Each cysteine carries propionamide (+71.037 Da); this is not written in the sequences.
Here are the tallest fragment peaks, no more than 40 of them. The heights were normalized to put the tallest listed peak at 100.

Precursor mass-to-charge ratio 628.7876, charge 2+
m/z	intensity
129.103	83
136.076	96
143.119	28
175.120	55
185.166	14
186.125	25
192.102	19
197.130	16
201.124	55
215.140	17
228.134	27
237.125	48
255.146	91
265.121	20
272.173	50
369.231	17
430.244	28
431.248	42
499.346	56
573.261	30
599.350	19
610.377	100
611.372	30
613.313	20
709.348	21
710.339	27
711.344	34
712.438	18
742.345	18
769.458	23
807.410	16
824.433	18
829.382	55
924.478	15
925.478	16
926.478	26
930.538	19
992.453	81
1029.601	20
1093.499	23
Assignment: YTYSEFYQR - 99%
Modifications: none; Theoretical neutral mass: 1255.5510 Da; Error: +7.7 ppm; Matched intensity: 28%; Bonds covered: 5 of 8; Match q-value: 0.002; From protein: Fatty-acyl-CoA synthase (SAMN02745219_02795, A0A1M6K6N0); Residues: 37-45; Precursor neutral mass: 1255.561 Da
Labelled peaks: [(175.120, "y1"), (613.313, "y4"), (829.382, "y6"), (992.453, "y7"), (1093.499, "y8"), (265.121, "b2"), (237.125, "a2"), (136.076, "immonium Y")]

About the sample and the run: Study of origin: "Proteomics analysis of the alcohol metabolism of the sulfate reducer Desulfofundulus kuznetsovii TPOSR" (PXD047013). Sampled organism(s): Desulfofundulus sp. TPOSR. Recorded for this sample: strain: TPOSR (DSM 110707); genome: GCF_011393055.1; material: cells; treatment: lactate (20 mM) as electron donor; time: mid-exponential phase. Cleaved with trypsin. Fragmentation: HCD; instrument: Orbitrap Exploris 480.